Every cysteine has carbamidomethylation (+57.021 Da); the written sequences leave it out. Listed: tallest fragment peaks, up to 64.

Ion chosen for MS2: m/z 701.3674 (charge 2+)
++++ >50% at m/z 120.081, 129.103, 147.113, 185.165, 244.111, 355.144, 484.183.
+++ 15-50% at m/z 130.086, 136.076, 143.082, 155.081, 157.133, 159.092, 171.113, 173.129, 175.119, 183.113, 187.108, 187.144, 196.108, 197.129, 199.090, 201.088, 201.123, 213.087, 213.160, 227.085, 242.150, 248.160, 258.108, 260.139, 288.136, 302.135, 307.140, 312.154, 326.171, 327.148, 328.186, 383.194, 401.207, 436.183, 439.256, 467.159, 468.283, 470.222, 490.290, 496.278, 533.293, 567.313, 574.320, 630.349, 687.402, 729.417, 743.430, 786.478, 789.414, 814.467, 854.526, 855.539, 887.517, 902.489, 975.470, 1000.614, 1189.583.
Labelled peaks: y1 = 147.113, y5 = 533.293, y7 = 729.417, y11 = 1189.583, b2 = 213.160, b3 = 328.186, y1-H2O = 129.103, y1-NH3 = 130.086, a2 = 185.165
Potential peptides:
1. IVDVDMPVTGDIK - 98%
PTMs: none; Theoretical neutral mass: 1400.7221 Da; Error: -1.3 ppm; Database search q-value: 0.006; Neutral mass: 1400.720 Da; Order taken from the database: I1-V2, V4-M6, P7-V8, T9-I12

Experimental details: Recorded for this sample: organism: Clostridium kluyveri-dominated enrichment culture; material: cell pellet; medium: mineral medium. For digestion, trypsin was used. Fragmentation by HCD; spectra measured on Q Exactive.